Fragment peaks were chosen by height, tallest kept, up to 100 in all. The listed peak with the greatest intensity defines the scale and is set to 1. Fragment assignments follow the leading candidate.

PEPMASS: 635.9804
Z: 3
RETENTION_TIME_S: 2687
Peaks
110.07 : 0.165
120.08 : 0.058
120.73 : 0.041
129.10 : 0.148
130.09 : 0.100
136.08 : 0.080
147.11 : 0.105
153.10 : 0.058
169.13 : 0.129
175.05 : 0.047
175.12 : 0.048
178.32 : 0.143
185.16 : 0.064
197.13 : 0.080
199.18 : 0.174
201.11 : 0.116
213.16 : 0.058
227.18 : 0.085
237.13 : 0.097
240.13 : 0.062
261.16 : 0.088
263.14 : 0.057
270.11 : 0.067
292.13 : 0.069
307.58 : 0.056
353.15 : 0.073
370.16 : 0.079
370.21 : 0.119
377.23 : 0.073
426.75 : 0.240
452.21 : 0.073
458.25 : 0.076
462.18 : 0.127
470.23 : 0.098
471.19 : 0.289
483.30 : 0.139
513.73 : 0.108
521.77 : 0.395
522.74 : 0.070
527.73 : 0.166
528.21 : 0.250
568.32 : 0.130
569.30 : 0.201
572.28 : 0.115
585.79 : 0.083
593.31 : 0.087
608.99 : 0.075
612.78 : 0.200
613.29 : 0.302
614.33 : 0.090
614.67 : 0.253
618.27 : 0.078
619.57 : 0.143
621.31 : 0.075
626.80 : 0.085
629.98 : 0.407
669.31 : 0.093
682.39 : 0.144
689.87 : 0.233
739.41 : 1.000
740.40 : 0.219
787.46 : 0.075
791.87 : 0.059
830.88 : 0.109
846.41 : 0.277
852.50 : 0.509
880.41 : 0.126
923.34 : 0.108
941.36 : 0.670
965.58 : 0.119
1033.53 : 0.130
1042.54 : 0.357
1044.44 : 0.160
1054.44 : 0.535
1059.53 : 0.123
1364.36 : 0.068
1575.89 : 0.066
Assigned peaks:
  110.07 immonium H
  129.10 y1-H2O
  130.09 y1-NH3
  147.11 y1
  199.18 internal LL-CO
  227.18 internal LL
  370.21 y7++
  426.75 y8++
  462.18 b9-H2O++
  471.19 b9++
  483.30 y9++
  527.73 b10++
  528.21 b5
  569.30 y5
  612.78 b12++
  613.29 b12++ iso1
  629.98 precursor-H2O+++
  682.39 y6
  689.87 y13++
  739.41 y7
  740.40 y14++
  830.88 b16++
  852.50 y8
  880.41 b17++
  923.34 b9-H2O
  941.36 b9
  965.58 y9
  1054.44 b10
ID: SSDHTPNSDLLGLHEGVK, probability 0.99
Calculated mass: 1904.9228 Da
Precursor neutral mass: 1904.919 Da
Termini: one end was not made by the enzyme
Order not fixed by the main ion series: S1-H4, P6-D9, H14-G16

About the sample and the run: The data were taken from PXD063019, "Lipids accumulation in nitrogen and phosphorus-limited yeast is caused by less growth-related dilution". Organisms in this study: Yarrowia lipolytica and Rhodotorula toruloides. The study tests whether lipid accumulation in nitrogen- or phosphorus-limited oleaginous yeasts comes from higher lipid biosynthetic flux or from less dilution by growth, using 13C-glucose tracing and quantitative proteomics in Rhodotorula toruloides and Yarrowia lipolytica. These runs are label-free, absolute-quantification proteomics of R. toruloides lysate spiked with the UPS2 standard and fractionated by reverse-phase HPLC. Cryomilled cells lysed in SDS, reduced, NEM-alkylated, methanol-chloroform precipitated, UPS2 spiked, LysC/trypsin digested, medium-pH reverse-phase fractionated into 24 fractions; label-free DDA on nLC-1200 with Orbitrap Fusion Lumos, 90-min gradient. Enzyme used for proteolysis: trypsin. The experiment used HCD for fragmentation.